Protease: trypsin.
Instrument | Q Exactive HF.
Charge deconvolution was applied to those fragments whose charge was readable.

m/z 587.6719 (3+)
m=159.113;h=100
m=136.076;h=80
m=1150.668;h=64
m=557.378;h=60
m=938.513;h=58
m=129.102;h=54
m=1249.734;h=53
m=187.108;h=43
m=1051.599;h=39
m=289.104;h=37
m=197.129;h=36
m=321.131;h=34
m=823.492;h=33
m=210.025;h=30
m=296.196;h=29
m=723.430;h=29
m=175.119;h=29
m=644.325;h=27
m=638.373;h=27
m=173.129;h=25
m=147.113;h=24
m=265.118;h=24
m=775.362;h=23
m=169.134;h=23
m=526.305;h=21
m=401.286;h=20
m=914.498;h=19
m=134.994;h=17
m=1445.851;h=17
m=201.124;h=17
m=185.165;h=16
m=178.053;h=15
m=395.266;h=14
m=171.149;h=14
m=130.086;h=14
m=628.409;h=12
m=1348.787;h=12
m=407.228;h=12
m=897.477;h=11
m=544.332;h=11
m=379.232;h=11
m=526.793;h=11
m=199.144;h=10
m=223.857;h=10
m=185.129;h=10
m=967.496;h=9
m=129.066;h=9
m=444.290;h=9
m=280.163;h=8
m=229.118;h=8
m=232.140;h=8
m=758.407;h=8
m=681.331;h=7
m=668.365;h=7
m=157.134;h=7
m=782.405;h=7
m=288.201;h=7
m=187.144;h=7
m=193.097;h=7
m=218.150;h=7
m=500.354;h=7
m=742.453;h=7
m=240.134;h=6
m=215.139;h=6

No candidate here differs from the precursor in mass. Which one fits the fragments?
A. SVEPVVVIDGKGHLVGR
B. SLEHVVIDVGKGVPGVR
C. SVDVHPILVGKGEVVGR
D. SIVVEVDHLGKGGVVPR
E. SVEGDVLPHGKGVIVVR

Chosen: A (SVEPVVVIDGKGHLVGR).

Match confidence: almost certain
Peak assignments:
159.113 a2
175.119 y1
187.108 b2
232.140 y2
296.196 int PVV
395.266 int PVVV
444.290 y4
526.305 y10++
638.373 y6
723.430 y14++
823.492 b8
938.513 b9
1051.599 y10
1150.668 y11
1249.734 y12
1348.787 y13
1445.851 y14